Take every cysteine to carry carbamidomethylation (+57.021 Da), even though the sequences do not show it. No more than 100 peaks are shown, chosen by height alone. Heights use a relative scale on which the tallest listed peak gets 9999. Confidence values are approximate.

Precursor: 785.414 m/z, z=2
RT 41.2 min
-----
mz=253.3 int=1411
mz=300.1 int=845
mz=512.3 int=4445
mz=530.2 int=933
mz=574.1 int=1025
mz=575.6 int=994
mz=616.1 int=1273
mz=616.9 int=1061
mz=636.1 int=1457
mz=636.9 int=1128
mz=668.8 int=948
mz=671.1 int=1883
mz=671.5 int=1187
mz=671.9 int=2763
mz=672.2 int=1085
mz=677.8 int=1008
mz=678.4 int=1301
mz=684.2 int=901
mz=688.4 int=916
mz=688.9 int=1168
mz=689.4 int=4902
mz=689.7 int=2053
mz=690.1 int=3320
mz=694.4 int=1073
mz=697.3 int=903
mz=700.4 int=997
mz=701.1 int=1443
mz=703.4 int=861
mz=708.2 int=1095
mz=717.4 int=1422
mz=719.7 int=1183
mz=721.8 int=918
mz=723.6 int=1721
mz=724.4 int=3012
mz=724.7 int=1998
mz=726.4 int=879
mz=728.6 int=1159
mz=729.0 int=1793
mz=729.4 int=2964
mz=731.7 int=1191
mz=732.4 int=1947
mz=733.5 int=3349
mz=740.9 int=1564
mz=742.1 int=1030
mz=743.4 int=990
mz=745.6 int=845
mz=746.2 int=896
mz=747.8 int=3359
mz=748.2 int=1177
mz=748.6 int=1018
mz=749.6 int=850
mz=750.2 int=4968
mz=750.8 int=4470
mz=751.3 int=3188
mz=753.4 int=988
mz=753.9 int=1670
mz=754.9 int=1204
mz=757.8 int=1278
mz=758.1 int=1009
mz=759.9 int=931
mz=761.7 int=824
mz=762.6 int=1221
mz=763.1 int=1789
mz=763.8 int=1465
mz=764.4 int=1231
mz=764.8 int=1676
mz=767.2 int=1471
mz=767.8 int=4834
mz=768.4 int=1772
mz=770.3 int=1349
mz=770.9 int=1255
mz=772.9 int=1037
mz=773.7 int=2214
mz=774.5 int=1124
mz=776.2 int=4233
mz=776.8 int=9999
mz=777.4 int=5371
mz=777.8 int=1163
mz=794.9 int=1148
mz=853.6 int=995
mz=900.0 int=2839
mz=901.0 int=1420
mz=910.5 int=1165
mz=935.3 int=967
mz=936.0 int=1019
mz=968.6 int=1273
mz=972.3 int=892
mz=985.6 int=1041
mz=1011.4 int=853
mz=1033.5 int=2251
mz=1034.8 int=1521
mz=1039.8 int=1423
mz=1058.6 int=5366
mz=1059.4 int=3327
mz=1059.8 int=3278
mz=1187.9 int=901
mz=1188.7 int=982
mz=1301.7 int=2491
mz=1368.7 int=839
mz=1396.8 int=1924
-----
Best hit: IRLEPLMNGGGQER
Estimated probability: 90%
Theoretical neutral mass: 1568.8093 Da | Share of listed intensity explained: 15% | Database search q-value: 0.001
Peak identities: b2-NH3 (253.3); b4 (512.3); a6 (694.4); y7 (717.4); y13++ (729.0); parent-H2O++ (776.8); b7 (853.6); y10 (1058.6)

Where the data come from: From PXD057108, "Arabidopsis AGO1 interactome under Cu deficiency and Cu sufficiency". Organism(s): Arabidopsis thaliana. Conditions of this sample: strain: Col-0; material: seedlings; time: 12 days growth; extract: Strep-Tactin affinity purification of TST-AGO1 complexes. enzyme=trypsin. Fragmentation: CID; instrument: Orbitrap Fusion. The fragment scans are low resolution (about ±0.5 m/z).